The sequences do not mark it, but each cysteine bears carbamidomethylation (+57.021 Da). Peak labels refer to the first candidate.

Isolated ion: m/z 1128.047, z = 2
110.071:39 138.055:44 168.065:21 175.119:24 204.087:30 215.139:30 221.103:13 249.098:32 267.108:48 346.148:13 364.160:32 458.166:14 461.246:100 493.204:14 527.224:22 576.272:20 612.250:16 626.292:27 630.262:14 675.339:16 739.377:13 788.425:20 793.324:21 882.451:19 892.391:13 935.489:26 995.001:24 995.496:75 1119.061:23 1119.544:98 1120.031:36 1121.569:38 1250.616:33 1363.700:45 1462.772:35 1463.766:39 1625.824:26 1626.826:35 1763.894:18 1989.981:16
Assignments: [(110.071, "H immonium"), (175.119, "y1"), (249.098, "b2-18"), (267.108, "b2"), (346.148, "b3-18"), (364.160, "b3"), (461.246, "y5"), (493.204, "b4"), (527.224, "int. PEHY"), (576.272, "y6"), (612.250, "b5-18"), (626.292, "int. PEHYV"), (630.262, "b5"), (675.339, "y7"), (739.377, "int. PEHYVL"), (788.425, "y8"), (793.324, "b6"), (892.391, "b7"), (935.489, "y9"), (995.001, "y17(2+)"), (1119.544, "p-17(2+)"), (1121.569, "y10"), (1250.616, "y11"), (1363.700, "y12"), (1462.772, "y13"), (1463.766, "y13 M+1"), (1625.824, "y14"), (1626.826, "y14 M+1")]
Peptide candidates:
1. EHPEHYVLEWFLVDGTGAR - secure
PTMs: none
Elemental formula: C104H147N27O30
Theoretical neutral mass: 2254.0807 Da
Matched intensity: 72%
Cleavages seen: 14 of 18
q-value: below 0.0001
Source protein: Basal cell adhesion molecule (Bcam, Q9R069)
Position in protein: 51-69
Protein's organism: Mus musculus
Measured neutral mass: 2254.079 Da
Stretches of unproven order: E1-H2, G15-A18

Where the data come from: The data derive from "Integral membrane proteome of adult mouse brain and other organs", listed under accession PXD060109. Species sampled: Mus musculus. Experimental condition: genotype: wild type; material: lung; extract: integral membrane fraction (carbonate-extracted); time: adult. Peptides were generated by digestion with trypsin.